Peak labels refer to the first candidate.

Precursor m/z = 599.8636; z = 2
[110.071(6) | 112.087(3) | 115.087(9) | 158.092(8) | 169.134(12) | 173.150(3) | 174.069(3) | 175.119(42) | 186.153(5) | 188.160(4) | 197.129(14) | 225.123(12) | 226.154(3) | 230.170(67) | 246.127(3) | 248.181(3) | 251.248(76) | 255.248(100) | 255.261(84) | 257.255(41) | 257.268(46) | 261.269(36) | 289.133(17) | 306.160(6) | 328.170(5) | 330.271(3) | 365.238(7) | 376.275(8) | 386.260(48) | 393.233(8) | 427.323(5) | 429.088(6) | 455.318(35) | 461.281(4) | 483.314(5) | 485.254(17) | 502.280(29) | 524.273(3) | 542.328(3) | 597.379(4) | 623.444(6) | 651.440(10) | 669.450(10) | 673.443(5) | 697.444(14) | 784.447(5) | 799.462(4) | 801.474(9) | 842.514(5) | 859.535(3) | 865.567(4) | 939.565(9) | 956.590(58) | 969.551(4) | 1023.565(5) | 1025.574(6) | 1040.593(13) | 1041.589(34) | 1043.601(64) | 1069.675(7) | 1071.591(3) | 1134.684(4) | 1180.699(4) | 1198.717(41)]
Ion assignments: imm(R-NH3) 112.087, y1-NH3 158.092, y1 175.119, b2-H2O 225.123, cleaved tag 230.170, y2-NH3 289.133, y2 306.160, int(PVM) 328.170, y4-NH3 485.254, y4 502.280, int(PK(+229.16)PV) 651.440, a4 669.450, b4 697.444, y5-NH3 842.514, y5 859.535, y6-NH3 939.565, y6 956.590, y7 1069.675, prec 1198.717
Peptide call: (+42.01)-SLPK(+229.16)PVMR [0.99]
PTMs: acetylation on the N-terminus and a TMT 6/10/11-plex tag on K4 | Chemical formula: C51[13C]4H96N13[15N]O13S | Calculated monoisotopic mass: 1197.7107 Da | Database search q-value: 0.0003 | Stretches of unproven order: P5-V6

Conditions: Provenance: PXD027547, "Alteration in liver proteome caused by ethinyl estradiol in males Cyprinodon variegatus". The biological source of the sample is Cyprinodon variegatus. Sample conditions: run type: fraction series; material: liver; sex: male; TMT mix: 5 ethinyl estradiol 100 ng/L pools and 5 solvent control (DMSO) pools; time: 7 days exposure. Protease: trypsin. The measurements were made on LTQ Orbitrap Elite.